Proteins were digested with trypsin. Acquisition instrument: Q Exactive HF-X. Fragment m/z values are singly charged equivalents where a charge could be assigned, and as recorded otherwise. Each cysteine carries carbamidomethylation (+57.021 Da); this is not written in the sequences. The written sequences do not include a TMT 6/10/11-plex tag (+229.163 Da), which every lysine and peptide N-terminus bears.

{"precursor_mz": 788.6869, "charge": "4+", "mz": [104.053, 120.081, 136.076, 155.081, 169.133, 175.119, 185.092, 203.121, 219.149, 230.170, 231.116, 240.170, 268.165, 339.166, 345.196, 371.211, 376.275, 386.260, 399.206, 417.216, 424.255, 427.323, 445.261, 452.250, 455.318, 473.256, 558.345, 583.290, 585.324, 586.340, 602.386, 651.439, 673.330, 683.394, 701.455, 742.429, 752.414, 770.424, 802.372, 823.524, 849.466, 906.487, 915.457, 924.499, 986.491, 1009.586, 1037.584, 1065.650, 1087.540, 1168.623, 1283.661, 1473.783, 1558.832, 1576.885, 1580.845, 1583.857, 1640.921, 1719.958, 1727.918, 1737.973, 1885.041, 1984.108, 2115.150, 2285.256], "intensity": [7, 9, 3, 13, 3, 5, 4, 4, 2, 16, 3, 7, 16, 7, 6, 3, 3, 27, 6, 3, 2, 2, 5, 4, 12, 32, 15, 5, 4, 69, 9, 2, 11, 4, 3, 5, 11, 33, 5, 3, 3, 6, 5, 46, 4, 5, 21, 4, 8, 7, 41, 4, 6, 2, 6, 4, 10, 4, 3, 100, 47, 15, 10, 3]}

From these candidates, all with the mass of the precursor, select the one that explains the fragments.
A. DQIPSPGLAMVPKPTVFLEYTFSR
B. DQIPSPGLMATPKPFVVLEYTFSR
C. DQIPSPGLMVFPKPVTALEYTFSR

C, that is, DQIPSPGLMVFPKPVTALEYTFSR. Matching the b and y ions to the spectrum gives 13 for A, 15 for B and 21 for C.

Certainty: 99%
Fragment assignments: 175.119 = y1 | 673.330 = y5 | 802.372 = y6 | 915.457 = y7 | 986.491 = y8 | 1087.540 = y9 | 1283.661 = y11 | 1640.921 = y12 | 1737.973 = y13 | 1885.041 = y14 | 1984.108 = y15 | 2115.150 = y16 | 2285.256 = y18 | 345.196 = b1 | 473.256 = b2 | 586.340 = b3 | 683.394 = b4 | 770.424 = b5 | 924.499 = b7 | 1037.584 = b8 | 1168.623 = b9 | 1719.958 = y13-18 | 752.414 = b5-18 | 849.466 = b6-18 | 906.487 = b7-18 | 445.261 = a2 | 558.345 = a3 | 742.429 = a5 | 1009.586 = a8 | 155.081 = internal PG | 185.092 = internal PS | 203.121 = internal MV-28 | 231.116 = internal MV | 268.165 = internal PGL | 339.166 = internal PSPG | 399.206 = internal PGLM | 427.323 = internal PK-28 | 452.250 = internal PSPGL | 455.318 = internal PK | 583.290 = internal PSPGLM | 602.386 = internal FPK | 651.439 = internal PKPV | 701.455 = internal VFPK | 823.524 = internal PKPVTA | 104.053 = imm(M) | 120.081 = imm(F) | 136.076 = imm(Y) | 230.170 = tag ion